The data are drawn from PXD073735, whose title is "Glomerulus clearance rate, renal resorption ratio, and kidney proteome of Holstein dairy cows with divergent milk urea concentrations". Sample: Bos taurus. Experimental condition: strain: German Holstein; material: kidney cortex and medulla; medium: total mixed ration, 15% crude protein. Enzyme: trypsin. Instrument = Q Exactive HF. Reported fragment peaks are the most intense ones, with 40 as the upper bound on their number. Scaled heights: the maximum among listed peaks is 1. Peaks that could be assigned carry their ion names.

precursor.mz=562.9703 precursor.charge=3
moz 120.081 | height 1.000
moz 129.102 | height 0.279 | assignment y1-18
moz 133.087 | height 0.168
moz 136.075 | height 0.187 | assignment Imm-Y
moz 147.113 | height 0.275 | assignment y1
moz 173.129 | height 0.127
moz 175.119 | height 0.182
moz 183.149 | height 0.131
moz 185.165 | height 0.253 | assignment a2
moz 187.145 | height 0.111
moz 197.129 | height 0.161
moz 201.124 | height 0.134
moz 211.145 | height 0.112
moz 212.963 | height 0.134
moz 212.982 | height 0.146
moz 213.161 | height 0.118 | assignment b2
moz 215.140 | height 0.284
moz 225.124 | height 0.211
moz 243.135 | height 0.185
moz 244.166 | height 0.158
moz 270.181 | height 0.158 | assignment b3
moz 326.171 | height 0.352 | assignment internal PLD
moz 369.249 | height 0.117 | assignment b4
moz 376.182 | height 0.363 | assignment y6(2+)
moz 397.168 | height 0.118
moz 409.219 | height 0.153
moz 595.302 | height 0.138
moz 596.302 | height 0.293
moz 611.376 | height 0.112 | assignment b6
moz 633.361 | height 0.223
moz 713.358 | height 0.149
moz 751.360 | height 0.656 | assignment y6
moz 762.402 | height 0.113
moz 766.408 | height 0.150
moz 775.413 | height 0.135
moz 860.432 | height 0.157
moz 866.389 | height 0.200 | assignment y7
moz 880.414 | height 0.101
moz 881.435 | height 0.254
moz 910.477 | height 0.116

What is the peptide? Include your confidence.
#1 VIGVLEPLDPENYTK | confident, 99%

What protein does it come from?
Elongation factor G, mitochondrial (GFM1, A0AAA9TGR1), residues 560 to 574.

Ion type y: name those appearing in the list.
y1, y6 and y7.

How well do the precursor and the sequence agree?
A theoretical m/z of 562.9698 puts the error at +0.9 ppm.

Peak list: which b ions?
b2, b3, b4 and b6.